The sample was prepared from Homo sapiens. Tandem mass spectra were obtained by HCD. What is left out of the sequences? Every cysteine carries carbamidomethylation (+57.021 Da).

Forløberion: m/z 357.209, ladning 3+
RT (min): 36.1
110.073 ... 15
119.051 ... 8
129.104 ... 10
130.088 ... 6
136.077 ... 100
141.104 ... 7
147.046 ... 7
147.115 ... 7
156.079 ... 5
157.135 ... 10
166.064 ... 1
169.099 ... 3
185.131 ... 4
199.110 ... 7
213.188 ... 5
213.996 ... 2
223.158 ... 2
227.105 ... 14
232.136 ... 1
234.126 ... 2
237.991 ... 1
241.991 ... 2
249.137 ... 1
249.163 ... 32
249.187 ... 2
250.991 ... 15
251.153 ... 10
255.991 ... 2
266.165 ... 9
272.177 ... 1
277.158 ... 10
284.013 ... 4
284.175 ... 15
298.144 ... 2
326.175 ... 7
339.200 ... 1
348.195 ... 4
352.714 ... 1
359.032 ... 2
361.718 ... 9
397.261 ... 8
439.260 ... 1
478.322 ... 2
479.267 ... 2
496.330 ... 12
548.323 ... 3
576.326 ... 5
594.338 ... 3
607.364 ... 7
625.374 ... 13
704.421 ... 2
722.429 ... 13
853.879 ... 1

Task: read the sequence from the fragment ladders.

The 3+ precursor at m/z 357.209 corresponds to a neutral mass of 1068.605 Da.

y-ion series, C-terminus onward, starting at 19.018 (water plus a proton):
y1 147.115: +128.097 = K
y2 284.175: +137.060 = H
y3 397.261: +113.086 = L/I
y4 496.330: +99.069 = V
y5 625.374: +129.044 = E
y6 722.429: +97.055 = P
Delta mass, final y ion to intact peptide (MH+): 347.18 = a gap, left open

From the N-terminus, the b series, with one proton (1.007) as its origin:
b2 277.158: +276.151 = a mass that would fit L/I + Y
b3 348.195: +71.037 = A

Sequence with mass gaps: (276.151 Da)APEVLHK. Any L could be I.

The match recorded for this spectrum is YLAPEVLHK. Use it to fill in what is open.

276.151: YL, 276.147 by calculation
Its calculated mass is 1068.597 Da, and the precursor gives 1068.605.

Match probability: 0.99
Interpreted peaks: 147.115 y1, 284.175 y2, 397.261 y3, 496.330 y4, 625.374 y5, 722.429 y6, 361.718 y6²⁺, 277.158 b2, 348.195 b3, 129.104 y1-H2O, 130.088 y1-NH3, 266.165 y2-H2O, 478.322 y4-H2O, 607.364 y5-H2O, 704.421 y6-H2O, 352.714 y6-H2O²⁺, 249.163 a2, 141.104 int AP-CO, 157.135 int LA-CO, 169.099 int AP, 185.131 int LA, 199.110 int PE-CO, 223.158 int LH-CO, 227.105 int PE, 251.153 int LH, 298.144 int APE, 326.175 int PEV, 439.260 int PEVL, 479.267 int EVLH, 576.326 int PEVLH, 110.073 H immonium, 136.077 Y immonium